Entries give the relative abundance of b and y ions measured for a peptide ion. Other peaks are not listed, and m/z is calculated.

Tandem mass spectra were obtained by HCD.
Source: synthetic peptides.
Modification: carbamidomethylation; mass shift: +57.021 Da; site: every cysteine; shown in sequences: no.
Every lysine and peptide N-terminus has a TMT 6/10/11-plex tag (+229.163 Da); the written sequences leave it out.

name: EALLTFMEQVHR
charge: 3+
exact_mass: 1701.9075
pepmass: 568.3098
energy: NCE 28
x: [175.1190,270.1561,312.1779,334.6774,400.1976,411.2463,430.2499,473.7318,524.2557,539.3049,543.3340,580.7977,656.4180,668.3475,757.4657,764.9052,799.3879,904.5341,946.4564,1035.5746,1047.5040,1164.6172,1391.7443]
relInt: [320,60,350,100,330,260,140,400,330,500,800,40,840,1000,800,130,860,450,450,100,220,90,30]
ann: ["y1","y4^2","y2","y5^2","y6^2","y3","b2","y7^2","y8^2","y4","b3","y9^2","b4","y5","b5","b11^2","y6","b6","y7","b7","y8","b8","b10"]

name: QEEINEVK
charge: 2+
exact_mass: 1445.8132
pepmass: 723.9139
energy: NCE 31
x: [358.2288,376.2757,475.3441,487.2714,604.3867,616.3140,718.4297,729.3980,831.5137,843.4410,960.5563,972.4836,1071.5520,1089.5989]
relInt: [330,550,700,390,380,930,660,620,530,800,520,1000,740,930]
ann: ["b1","y1","y2","b2","y3","b3","y4","b4","y5","b5","y6","b6","b7","y7"]

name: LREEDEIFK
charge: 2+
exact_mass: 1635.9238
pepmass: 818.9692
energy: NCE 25
x: [343.2543,376.2757,499.3554,523.3442,628.3979,631.3349,636.4282,757.4406,765.4708,872.4675,880.4977,1001.5101,1009.5403,1114.5941,1138.5829,1261.6626]
relInt: [20,180,60,90,40,20,120,130,870,1000,130,130,50,60,70,140]
ann: ["b1","y1","b2","y2","b3","b8^2","y3","b4","y4","b5","y5","b6","y6","b7","y7","b8"]

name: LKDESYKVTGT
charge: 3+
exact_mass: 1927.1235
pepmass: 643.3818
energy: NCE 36
x: [120.0655,177.0870,278.1347,343.2543,350.7597,408.2732,472.7945,516.3105,597.8422,734.4610,776.4711,793.4455,815.5391,826.0053,897.5243,984.5563,1113.5989,1194.6770,1228.6259]
relInt: [20,20,10,90,80,1000,220,90,70,70,60,50,30,20,20,40,80,20,20]
ann: ["y1","y2","y3","b1","b2^2","b3^2","b4^2","b5^2","b6^2","y5","b7^2","y10^2","b3","b8^2","y6","y7","y8","b6","y9"]

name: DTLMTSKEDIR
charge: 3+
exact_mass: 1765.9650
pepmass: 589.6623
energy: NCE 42
x: [175.1190,288.2030,345.1971,403.2299,446.2448,559.3289,604.8290,618.3571,682.8784,690.3694,711.8948,740.3919,791.4171,796.9339,878.4491]
relInt: [290,1000,110,20,100,100,10,10,20,60,10,140,30,10,10]
ann: ["y1","y2","b1","y3","b2","b3","y8^2","b7^2","b8^2","b4","y10^2","b9^2","b5","b10^2","b6"]

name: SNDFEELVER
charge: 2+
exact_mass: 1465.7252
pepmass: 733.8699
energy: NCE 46
x: [175.1190,304.1616,317.2022,431.2452,516.3140,546.2721,645.3566,693.3405,774.3992,822.3831,921.4677,951.4257,1036.4945,1064.5098,1292.6207]
relInt: [750,90,140,120,140,1000,100,230,20,390,110,240,30,20,10]
ann: ["y1","y2","b1","b2","y4","b3","y5","b4","y6","b5","y7","b6","y8","b7","b9"]

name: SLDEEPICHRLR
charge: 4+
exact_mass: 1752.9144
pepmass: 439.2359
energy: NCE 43
x: [175.1190,288.2030,291.1852,317.2022,317.8484,371.2005,427.7425,430.2863,444.3041,476.2689,540.7902,545.3132,581.3630,674.3558,741.3937,803.3984]
relInt: [360,110,50,510,30,200,250,290,20,520,10,1000,40,260,40,10]
ann: ["y1","y2","y4^2","b1","y7^3","y5^2","y6^2","b2","y3","y7^2","y8^2","b3","y4","b4","y5","b5"]

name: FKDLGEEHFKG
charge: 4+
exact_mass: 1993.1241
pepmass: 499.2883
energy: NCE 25
x: [290.6864,359.2159,423.7372,425.2654,433.2972,472.2625,510.3181,521.2853,573.3113,574.8394,580.3656,639.3607,640.3713,707.8902,717.4245]
relInt: [30,260,420,230,500,1000,70,320,200,850,620,750,110,170,30]
ann: ["y3^2","y4^2","y5^2","b3^2","y2","b8^3","b5^2","b9^3","y8^2","b6^2","y3","b7^2","b10^3","b8^2","y4"]